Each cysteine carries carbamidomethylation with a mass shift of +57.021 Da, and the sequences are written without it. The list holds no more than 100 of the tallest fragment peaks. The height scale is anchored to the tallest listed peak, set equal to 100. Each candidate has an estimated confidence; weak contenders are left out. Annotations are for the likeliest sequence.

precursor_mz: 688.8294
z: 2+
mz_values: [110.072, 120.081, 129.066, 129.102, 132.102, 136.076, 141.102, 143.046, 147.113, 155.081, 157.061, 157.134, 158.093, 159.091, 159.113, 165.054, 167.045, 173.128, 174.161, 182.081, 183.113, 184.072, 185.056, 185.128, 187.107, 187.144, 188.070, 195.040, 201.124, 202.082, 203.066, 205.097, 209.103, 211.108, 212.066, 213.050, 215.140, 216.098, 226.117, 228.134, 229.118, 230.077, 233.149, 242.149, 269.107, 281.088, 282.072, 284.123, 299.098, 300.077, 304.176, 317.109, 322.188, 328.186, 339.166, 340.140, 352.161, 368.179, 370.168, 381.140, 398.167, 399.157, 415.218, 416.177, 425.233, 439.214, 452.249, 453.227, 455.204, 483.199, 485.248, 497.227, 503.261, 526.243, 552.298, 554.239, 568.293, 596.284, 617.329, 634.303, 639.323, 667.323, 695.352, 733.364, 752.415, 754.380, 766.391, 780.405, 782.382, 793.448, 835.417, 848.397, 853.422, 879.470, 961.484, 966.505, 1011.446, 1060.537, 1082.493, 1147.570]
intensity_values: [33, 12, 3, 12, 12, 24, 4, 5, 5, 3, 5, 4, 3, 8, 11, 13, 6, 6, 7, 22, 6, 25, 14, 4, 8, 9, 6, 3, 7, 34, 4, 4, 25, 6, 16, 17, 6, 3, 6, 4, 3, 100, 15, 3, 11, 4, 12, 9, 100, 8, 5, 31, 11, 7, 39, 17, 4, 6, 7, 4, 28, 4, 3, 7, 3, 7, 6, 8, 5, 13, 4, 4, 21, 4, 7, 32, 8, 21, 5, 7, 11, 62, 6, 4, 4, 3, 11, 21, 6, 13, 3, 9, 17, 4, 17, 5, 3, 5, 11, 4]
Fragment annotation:
ion	m/z
y1	182.08
y4	503.26
y5	634.30
y6	733.36
y7	848.40
y8	961.48
y10	1147.57
b2	230.08
b3	317.11
b4	416.18
b9	1011.45
b10	1082.49
y4-H2O	485.25
b2-H2O	212.07
b2-NH3	213.05
b3-H2O	299.10
b4-H2O	398.17
b9-H2O^2	497.23
a2	202.08
AI-CO internal	157.13
SV-CO internal	159.11
DS-H2O internal	185.06
AI internal	185.13
SV internal	187.11
LD-CO internal	201.12
DS internal	203.07
HA internal	209.10
LD internal	229.12
MH internal	269.11
HAI internal	322.19
VLD internal	328.19
DSVL internal	415.22
VMHA internal	439.21
MHAI internal	453.23
DVMH internal	483.20
imm. H	110.07
imm. Y	136.08
Ranked matches:
#1 NDSVLDVMHAIY [very strong, 99%]
Mods: none | Molecular formula: C60H93N15O20S | Precursor mass error: +0.0 ppm | Matched intensity: 52% | Cleavages seen: 10 of 11 | Taxon: Mus musculus | Measured neutral mass: 1375.644 Da | Termini: one end was not made by the enzyme | Residues the ladder does not order: N1-D2

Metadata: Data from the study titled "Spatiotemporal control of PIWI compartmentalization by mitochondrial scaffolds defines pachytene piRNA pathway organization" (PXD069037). The sample analysed here came from Mus musculus. Testis lysates immunoprecipitated with anti-ASZ1 or rabbit IgG on Protein A agarose; SDS elution, SP3 trypsin digestion; C18 PepMap 35-min gradient; Q Exactive HF-X, top-10 HCD DDA. The sample: material: testis; genotype: wild type; time: adult; extract: immunoprecipitate. For digestion, trypsin was used. The peak lists were processed by MaxQuant, which moves fragments of known charge to their 1+ m/z.